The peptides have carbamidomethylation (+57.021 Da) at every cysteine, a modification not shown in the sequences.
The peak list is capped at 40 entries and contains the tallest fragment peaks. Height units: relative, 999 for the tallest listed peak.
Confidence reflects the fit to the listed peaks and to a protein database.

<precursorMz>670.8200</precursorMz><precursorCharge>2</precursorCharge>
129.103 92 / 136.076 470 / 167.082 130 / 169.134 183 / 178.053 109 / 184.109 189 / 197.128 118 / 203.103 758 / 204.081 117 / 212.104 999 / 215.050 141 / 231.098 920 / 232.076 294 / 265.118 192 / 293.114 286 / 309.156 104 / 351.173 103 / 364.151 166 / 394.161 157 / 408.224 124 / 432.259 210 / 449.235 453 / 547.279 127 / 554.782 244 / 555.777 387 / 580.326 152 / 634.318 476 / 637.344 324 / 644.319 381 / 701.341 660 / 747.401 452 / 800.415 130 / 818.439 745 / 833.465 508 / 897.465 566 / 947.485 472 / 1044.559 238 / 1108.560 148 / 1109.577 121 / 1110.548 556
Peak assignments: {"432.26": "y3", "634.32": "y5", "747.40": "y6", "818.44": "y7", "947.49": "y8", "1110.55": "y9", "555.78": "y9(2+)", "231.10": "b2", "394.16": "b3", "129.10": "y1-H2O", "203.10": "a2", "265.12": "int. EY-CO", "293.11": "int. EY", "364.15": "int. YEA", "136.08": "immonium Y"}
Sequences that fit: {"TEYEALSDREK": "firm"}
Mods: none
Elemental formula: C56H89N15O23
Monoisotopic mass: 1339.6256 Da
Mass error: -0.1 ppm
Matched intensity: 49%
Bonds covered: 6 of 10
Source protein: Uncharacterized protein (FUG_LOCUS511667, A0A2H3HBU0)
Species: Gibberella zeae
Observed mass: 1339.625 Da

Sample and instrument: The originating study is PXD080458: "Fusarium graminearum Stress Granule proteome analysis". Organism(s): Fusarium graminearum. The study characterises heat shock-induced stress granule-like structures in the wheat pathogen Fusarium graminearum, using purification followed by RNA-seq and proteomics. Proteins in the stress granule-enriched fraction were compared with whole-cell lysate under heat shock to find putative stress granule components, such as the mRNA export factor FgYra1. Proteins were subjected to digestion with trypsin. The mass spectrometer used for acquisition was Q Exactive.